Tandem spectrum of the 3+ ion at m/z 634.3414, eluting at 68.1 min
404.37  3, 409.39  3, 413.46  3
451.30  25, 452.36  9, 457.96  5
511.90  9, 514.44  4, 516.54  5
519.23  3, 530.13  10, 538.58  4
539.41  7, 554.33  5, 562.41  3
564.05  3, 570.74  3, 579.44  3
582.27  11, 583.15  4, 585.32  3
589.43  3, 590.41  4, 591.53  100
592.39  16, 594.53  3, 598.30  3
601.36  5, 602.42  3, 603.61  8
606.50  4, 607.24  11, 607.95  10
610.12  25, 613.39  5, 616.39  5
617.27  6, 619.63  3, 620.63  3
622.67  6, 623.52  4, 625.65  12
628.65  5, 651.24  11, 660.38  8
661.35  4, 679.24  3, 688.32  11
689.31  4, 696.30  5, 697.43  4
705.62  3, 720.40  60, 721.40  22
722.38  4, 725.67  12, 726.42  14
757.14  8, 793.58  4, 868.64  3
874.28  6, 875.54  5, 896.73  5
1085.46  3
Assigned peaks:
| m/z | ion |
|---|---|
| 601.36 | y5 |
| 688.32 | y6 |
| 874.28 | y7 |
| 591.53 | y10++ |
| 720.40 | b4 |
| 651.24 | b9++ |
| 582.27 | y10-H2O++ |
| 607.24 | b3 or b8++ |
| 689.31 | y6 isotope |
| 721.40 | b4 isotope |
Suggested sequence: (+304.21)-NTSLPPLWSPEAER
Probability correct: 90%
Other possibilities: none close
PTMs: a TMTpro tag on the N-terminus | Error: +0.4 ppm | Matched intensity: 42% | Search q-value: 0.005 | Organism: Homo sapiens | Order not fixed by the main ion series: N1-L4, P5-L7, P10-R14

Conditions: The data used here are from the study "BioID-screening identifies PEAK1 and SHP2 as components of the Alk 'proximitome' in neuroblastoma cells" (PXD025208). This sample is of Homo sapiens origin. Streptavidin pull-down of biotinylated proteins, on-bead LysC/trypsin digestion, TMTpro 16-plex labelling, high-pH reversed-phase fractionation into 5 fractions; nanoLC C18 on Orbitrap Fusion Lumos, SPS-MS3 reporter quantitation. Sample details: strain: neuroblastoma cell line expressing inducible ALK-BirA*; material: cells; extract: streptavidin pull-down of biotinylated proteins. Protease used: trypsin. The instrument in this experiment was Orbitrap Fusion Lumos; ions were fragmented by CID. The fragment scans are low resolution (about ±0.5 m/z).